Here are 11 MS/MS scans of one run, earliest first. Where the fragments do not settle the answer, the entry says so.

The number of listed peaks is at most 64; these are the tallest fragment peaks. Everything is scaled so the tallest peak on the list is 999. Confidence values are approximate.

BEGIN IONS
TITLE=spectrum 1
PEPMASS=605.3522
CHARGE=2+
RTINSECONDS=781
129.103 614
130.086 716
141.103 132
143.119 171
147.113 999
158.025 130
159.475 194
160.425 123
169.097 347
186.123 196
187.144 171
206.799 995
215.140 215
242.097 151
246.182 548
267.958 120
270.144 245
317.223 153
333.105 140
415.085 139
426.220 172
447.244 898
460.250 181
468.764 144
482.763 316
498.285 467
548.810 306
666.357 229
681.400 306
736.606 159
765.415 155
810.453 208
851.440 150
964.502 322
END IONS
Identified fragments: nothing assigned
What it could be: not identified

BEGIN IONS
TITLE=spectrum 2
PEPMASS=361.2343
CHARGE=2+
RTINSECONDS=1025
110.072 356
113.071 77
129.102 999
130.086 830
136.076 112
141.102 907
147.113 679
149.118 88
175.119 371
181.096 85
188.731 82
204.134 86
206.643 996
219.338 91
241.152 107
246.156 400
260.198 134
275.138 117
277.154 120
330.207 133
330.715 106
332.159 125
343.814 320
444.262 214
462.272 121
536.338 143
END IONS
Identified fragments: nothing assigned
What it could be: unassigned

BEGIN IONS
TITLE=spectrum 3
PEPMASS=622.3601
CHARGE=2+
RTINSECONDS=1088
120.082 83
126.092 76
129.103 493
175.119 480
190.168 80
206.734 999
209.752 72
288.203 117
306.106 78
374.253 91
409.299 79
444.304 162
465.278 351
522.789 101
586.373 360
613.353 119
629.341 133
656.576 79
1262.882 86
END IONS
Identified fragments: nothing assigned
What it could be: not identified

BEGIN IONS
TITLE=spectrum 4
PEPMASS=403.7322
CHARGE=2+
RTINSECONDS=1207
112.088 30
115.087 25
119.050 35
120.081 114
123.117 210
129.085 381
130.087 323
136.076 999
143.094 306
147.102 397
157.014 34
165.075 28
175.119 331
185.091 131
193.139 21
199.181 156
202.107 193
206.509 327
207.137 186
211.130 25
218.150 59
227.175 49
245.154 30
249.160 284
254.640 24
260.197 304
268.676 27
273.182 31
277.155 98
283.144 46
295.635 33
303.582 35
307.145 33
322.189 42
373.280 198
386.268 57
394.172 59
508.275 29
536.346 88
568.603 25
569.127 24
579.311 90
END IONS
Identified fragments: nothing assigned
What it could be: unassigned

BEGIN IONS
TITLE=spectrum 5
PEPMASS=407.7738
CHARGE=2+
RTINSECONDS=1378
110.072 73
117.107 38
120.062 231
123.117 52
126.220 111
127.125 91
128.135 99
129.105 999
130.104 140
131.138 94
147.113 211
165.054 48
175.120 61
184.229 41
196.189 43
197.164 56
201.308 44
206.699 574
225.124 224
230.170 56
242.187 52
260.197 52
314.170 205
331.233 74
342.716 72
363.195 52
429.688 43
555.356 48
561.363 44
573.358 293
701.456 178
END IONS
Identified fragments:
573.358 y5
147.113 y1
314.170 internal IEA
701.456 y6
331.233 y3
342.716 y6-NH3(2+)
242.187 b2
260.197 y2
555.356 b5
What it could be:
1) IKIEALK (confidence 85%)
Monoisotopic mass: 813.5324 Da; Precursor error: +0.8 ppm; Bonds covered: 5 of 6; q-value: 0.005; Source protein: Rubrerythrin (PFDSM3638_05965, A0A5C0XPD9)

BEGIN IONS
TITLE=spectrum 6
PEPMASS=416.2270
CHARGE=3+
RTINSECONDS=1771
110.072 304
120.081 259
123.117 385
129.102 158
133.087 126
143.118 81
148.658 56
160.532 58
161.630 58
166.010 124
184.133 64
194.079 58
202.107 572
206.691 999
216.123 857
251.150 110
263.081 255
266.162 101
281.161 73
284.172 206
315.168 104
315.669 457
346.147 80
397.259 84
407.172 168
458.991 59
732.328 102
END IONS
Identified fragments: nothing assigned
What it could be: unassigned

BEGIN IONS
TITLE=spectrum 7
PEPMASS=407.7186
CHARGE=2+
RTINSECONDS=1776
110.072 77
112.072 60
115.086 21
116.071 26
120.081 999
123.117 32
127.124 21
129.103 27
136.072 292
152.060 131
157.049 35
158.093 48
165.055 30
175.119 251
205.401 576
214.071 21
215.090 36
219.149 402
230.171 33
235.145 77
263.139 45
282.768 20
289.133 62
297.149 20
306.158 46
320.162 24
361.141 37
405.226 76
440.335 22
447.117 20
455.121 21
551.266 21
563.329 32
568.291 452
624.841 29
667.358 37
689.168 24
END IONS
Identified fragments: nothing assigned
What it could be: none found

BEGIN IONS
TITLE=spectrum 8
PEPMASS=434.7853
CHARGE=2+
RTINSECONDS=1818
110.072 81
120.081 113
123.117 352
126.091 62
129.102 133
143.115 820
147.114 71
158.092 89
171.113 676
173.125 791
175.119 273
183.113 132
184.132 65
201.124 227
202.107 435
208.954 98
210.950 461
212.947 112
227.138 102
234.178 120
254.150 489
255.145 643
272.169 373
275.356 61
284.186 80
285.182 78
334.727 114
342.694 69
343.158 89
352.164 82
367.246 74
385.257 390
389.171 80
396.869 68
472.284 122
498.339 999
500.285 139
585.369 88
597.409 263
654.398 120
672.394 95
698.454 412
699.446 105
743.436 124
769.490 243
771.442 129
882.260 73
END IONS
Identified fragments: nothing assigned
What it could be: no peptide assigned

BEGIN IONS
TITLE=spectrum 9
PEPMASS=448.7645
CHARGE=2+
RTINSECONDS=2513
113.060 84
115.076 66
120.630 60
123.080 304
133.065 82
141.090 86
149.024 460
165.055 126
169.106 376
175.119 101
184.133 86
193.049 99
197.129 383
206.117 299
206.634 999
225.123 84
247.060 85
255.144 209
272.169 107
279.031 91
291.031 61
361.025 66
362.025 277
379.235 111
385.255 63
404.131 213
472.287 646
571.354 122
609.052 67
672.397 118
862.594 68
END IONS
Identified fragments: nothing assigned
What it could be: no reliable match

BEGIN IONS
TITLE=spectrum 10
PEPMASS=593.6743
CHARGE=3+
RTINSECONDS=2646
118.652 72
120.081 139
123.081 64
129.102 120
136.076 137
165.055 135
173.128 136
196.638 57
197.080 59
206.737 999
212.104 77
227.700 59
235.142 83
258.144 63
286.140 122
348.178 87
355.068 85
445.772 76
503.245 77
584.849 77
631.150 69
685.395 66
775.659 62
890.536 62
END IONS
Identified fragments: nothing assigned
What it could be: no peptide assigned

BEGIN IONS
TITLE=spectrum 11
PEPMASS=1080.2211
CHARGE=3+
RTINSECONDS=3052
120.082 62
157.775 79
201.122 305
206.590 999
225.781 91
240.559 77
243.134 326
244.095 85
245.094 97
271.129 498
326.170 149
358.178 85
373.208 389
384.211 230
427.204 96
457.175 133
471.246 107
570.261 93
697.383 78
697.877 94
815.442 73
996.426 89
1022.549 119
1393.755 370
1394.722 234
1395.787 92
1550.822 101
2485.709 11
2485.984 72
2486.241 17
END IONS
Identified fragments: nothing assigned
What it could be: no confident match

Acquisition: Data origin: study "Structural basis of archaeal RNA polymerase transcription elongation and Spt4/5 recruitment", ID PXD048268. The material is from Pyrococcus furiosus. Structure-function study of archaeal RNA polymerase and Spt4/5 in Pyrococcus furiosus. Affinity purification-mass spectrometry compared His-tagged RNA polymerase (rpoD-tagged strain) pulldowns with a His-tag-only control strain to identify interacting proteins, four replicates each. Recorded for this sample: material: His-tag affinity eluate from cell lysate; genotype: His-tagged rpoD (RNA polymerase subunit D); treatment: pulldown bait: His-tagged RNA polymerase; time: 12 hours growth; medium: half-strength SME with yeast extract, peptone, pyruvate; setting: 95 °C, anaerobic. Protease for the digest: trypsin. MS instrument: Q Exactive HF.